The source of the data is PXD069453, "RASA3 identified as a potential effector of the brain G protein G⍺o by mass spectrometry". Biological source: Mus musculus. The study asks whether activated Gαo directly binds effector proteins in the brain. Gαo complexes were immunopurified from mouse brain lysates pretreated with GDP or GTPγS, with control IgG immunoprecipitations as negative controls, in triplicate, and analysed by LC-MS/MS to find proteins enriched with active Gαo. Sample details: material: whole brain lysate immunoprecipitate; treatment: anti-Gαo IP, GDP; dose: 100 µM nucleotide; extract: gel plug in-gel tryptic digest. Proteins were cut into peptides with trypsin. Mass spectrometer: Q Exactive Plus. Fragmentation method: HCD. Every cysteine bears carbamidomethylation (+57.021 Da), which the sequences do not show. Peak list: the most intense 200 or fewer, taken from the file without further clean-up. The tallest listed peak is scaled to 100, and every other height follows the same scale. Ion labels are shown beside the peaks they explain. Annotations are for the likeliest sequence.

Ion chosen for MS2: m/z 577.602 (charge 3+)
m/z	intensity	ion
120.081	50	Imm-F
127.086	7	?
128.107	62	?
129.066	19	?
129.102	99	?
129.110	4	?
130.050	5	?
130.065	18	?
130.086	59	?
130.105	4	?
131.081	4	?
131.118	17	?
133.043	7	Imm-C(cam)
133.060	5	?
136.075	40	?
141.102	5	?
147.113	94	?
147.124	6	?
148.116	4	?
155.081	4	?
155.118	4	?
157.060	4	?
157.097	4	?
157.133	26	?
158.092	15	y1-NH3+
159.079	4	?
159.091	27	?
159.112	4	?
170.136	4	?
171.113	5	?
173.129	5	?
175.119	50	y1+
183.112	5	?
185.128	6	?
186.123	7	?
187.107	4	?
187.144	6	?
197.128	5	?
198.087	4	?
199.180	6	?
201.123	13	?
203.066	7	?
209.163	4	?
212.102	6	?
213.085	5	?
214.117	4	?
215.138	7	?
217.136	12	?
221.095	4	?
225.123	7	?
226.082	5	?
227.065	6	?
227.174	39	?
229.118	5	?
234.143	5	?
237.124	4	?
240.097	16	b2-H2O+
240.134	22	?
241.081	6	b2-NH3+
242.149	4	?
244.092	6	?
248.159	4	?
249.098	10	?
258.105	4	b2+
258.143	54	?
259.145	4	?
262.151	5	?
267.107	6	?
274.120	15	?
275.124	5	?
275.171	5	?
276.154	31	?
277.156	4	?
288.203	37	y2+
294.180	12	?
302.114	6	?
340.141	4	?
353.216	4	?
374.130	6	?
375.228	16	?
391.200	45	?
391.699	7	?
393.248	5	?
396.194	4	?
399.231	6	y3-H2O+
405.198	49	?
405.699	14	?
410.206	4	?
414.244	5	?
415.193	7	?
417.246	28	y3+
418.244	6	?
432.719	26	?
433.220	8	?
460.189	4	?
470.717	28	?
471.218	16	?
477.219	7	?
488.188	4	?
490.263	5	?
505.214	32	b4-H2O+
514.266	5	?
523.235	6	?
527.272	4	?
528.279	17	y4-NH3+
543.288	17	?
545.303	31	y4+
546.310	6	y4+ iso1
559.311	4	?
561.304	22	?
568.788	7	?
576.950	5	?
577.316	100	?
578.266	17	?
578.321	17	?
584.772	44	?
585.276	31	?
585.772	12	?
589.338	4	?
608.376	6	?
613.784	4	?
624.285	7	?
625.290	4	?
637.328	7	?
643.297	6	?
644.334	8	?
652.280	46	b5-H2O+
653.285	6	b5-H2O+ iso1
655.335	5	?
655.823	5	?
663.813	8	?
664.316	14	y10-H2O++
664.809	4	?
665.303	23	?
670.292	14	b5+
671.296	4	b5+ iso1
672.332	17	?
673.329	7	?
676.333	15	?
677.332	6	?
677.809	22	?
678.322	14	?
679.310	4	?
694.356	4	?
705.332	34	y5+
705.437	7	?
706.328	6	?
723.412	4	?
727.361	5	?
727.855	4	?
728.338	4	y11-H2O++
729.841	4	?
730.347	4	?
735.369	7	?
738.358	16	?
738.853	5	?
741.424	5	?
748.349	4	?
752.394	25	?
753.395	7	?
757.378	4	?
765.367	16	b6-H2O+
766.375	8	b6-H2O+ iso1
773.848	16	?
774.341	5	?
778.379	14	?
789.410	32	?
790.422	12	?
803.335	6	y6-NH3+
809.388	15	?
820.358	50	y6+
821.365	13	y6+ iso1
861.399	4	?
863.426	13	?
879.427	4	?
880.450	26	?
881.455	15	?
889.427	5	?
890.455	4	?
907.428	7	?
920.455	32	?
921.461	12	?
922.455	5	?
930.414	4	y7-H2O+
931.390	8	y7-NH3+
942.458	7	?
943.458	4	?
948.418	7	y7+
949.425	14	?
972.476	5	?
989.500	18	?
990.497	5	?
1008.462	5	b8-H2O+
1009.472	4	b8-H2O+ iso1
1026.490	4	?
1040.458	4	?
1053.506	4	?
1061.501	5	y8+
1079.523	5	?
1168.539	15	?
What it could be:
1. EQQHFLQDCQELR: confident
Modifications: only the fixed ones | Monoisotopic mass: 1729.7842 Da | Share of listed intensity explained: 21% | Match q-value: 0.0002 | Observed mass: 1729.784 Da | Order not shown by the fragments: E1-Q2, Q3-F5